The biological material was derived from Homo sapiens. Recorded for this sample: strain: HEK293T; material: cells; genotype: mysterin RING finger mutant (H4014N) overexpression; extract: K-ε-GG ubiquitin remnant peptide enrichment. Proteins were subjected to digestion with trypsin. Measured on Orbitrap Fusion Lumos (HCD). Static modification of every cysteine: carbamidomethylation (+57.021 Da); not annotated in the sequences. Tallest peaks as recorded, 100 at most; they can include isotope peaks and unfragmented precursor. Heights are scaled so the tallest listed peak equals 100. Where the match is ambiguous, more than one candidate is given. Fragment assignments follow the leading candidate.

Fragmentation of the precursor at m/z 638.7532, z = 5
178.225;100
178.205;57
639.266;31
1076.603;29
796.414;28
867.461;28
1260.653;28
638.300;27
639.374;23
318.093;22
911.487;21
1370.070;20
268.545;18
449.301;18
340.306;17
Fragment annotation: y8 = 1076.603, b7 = 796.414, b8 = 867.461, y10 = 1260.653
Candidate: RWLPAGDALLQMITIHLPSPVTAQK(+114.04)YR
Confidence: 0.60
Precursor neutral mass: 3188.730 Da